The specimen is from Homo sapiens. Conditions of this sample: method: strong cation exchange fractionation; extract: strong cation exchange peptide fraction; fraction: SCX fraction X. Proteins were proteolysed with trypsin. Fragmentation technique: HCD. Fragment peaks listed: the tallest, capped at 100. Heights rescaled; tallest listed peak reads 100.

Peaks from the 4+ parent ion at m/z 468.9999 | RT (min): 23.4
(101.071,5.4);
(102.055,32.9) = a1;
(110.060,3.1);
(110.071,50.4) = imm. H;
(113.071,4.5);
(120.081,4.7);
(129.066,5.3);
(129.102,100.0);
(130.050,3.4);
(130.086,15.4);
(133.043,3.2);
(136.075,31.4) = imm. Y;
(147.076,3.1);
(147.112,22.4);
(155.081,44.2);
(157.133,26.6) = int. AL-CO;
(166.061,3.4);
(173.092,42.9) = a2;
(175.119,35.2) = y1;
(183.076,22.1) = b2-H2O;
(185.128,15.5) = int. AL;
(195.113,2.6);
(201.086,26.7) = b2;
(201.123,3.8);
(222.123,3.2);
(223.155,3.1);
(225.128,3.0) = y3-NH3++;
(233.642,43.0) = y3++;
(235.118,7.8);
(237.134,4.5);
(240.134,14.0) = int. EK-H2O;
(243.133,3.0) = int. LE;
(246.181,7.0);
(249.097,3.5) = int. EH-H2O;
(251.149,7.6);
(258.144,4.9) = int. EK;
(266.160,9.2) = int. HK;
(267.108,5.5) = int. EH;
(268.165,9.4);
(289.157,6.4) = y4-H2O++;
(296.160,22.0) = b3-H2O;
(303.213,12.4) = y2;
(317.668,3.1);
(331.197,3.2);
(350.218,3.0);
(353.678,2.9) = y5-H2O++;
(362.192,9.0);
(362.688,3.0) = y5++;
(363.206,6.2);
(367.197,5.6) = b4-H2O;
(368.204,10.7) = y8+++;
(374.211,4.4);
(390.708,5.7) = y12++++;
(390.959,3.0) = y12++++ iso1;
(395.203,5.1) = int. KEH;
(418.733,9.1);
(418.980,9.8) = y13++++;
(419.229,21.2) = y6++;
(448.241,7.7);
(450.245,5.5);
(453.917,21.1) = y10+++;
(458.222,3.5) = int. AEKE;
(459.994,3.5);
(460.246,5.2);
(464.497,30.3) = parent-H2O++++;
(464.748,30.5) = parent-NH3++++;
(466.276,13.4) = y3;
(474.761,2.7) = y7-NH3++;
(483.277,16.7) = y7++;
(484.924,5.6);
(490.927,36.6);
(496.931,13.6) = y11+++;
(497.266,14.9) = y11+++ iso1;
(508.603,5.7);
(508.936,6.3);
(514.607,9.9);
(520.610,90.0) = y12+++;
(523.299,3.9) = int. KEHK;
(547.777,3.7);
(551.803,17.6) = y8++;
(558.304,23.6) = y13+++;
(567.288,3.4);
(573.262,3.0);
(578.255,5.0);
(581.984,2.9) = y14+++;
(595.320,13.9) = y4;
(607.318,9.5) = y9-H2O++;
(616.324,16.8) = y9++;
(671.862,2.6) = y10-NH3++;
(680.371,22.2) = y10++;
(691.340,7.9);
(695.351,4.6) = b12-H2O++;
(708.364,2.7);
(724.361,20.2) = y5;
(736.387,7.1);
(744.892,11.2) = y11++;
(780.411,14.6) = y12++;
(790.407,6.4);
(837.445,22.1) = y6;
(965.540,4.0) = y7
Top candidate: EALAEKEHKLEEYKR
Match probability: 99%
Competing matches: none found
Mass error: -1.9 ppm | Intensity explained: 68% | Backbone bonds with an ion: 14 of 14 | Stretches of unproven order: none